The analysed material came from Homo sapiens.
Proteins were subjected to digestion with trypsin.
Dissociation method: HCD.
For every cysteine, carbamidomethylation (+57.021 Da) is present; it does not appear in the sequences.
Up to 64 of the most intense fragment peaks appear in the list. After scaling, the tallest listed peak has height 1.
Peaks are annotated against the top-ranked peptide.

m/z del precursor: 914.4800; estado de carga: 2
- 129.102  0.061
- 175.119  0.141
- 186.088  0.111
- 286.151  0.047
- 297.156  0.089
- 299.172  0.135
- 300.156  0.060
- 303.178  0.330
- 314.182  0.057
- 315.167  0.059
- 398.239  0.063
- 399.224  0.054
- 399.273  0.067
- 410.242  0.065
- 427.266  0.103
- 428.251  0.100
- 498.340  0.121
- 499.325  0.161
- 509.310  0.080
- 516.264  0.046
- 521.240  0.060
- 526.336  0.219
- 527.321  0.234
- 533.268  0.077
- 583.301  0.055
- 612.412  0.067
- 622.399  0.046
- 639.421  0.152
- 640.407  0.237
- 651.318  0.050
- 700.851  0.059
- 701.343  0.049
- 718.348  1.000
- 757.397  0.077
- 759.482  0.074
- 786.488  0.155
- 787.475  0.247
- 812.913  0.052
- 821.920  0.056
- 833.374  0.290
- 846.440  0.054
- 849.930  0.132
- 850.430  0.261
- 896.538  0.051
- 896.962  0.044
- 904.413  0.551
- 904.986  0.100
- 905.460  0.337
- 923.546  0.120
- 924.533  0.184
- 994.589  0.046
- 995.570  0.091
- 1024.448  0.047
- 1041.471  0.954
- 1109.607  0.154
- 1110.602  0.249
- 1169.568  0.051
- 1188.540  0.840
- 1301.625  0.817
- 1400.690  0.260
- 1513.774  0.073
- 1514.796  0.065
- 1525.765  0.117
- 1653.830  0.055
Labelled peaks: y1+ 175.119 | y2+ 303.178 | y4+ 533.268 | y6+ 718.348 | y7+ 833.374 | y8+ 904.413 | y9+ 1041.471 | y9++ 521.240 | y10+ 1188.540 | y11+ 1301.625 | y11++ 651.318 | y12+ 1400.690 | y12++ 700.851 | y13+ 1513.774 | y13++ 757.397 | y15++ 849.930 | b3+ 314.182 | b4+ 427.266 | b5+ 526.336 | b6+ 639.421 | b7+ 786.488 | b8+ 923.546 | b9+ 994.589 | b10+ 1109.607 | y2-NH3+ 286.151 | y9-NH3+ 1024.448 | y14-NH3++ 812.913 | b3-NH3+ 297.156 | b4-NH3+ 410.242 | b5-NH3+ 509.310 | a4+ 399.273 | a5+ 498.340 | parent-NH3++ 905.460 | int GQ 186.088 | int GQL 299.172 | int GQLV 398.239 | y15++ M+1 850.430 | b10+ M+1 1110.602
Potential peptides:
1. KGQLVLFHADGQTEQR at M+1 (confidence 0.80)
2. KGQ(+0.98)LVLFHADGQTEQR (confidence 0.10)
Protein's organism: Homo sapiens | Observed mass: 1826.945 Da (M+1 peak)